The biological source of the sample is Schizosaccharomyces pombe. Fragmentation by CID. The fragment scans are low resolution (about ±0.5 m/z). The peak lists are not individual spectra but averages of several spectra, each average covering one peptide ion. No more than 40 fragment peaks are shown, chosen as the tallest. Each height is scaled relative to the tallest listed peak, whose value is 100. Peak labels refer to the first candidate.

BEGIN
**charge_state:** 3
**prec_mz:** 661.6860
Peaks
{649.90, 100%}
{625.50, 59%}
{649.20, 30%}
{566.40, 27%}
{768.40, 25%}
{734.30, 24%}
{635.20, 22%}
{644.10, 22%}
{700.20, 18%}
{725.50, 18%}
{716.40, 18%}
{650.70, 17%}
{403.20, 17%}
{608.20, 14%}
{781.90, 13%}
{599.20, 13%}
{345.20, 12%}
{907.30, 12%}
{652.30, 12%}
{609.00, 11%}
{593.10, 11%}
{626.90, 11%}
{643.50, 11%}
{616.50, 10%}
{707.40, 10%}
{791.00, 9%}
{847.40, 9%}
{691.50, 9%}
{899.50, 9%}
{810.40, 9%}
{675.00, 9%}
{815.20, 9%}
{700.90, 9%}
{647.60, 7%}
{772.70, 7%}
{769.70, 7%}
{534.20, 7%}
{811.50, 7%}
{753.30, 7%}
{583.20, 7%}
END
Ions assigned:
| m/z | ion |
|---|---|
| 403.20 | y3 +IDR |
| 566.40 | y4 +Y |
| 768.40 | y6 +TT |
| 625.50 | y11^2 |
| 675.00 | y12^2 +V |
| 725.50 | y13^2 +T |
| 534.20 | b5 |
| 635.20 | b6 +T |
| 734.30 | b7 +V |
| 791.00 | b15^2 |
| 847.40 | b16^2 +I |
| 616.50 | y11-H2O^2 |
| 649.90 | b13-H2O^2 |
| 716.40 | b7-H2O or y13-H2O^2 |
Assignment: GIFSETVPITAVTTYIDR [0.90]
Molecular formula: C90H143N21O29 | Theoretical neutral mass: 1982.0361 Da | Bond coverage: 7 of 17 | Protein: Protein lsb5 (lsb5, P87308) | Protein's organism: Schizosaccharomyces pombe